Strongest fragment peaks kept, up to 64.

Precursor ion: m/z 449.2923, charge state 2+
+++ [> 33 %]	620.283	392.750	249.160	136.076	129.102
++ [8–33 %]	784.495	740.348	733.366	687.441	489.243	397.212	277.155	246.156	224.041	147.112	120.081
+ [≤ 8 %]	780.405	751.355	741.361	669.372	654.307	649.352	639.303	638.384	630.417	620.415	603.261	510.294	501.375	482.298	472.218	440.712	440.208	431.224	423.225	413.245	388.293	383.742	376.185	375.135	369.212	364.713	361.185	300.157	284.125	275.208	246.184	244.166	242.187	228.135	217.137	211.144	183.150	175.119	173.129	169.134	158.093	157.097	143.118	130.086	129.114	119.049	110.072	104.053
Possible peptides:
1) LPGEILKK | high
Mods: none
Formula: C42H76N10O11
Calculated mass: 896.5695 Da
Error: +0.6 ppm
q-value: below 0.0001
Source protein: Poly(Beta-D-mannuronate) lyase (Celly_0294, F0RHM0)
Fragment assignments: 392.750: y7^2; 129.102: y1-H2O; 687.441: y6; 784.495: y7; 147.112: y1; 397.212: b4; 383.742: y7-H2O^2; 510.294: b5; 130.086: y1-NH3; 183.150: a2; 211.144: b2; 638.384: int(PGEILK); 284.125: int(PGE); 369.212: a4; 388.293: y3; 630.417: y5; 501.375: y4; 275.208: y2; 300.157: int(GEI); 482.298: a5
Probably co-isolated: YLMQDAR (2+), giving 175.119: y1; 246.156: y2; 277.155: b2; 361.185: y3; 489.243: y4; 620.283: y5; 733.366: y6

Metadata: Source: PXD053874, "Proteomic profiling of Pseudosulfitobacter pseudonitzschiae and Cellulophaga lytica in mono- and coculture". Organisms in this study: Cellulophaga lytica and Pseudosulfitobacter pseudonitzschiae. Experimental condition: material: cells from agar colonies; medium: RMAR agar (1.2% agar). Protein digestion was performed with trypsin. Acquired on Orbitrap Exploris 480 with HCD.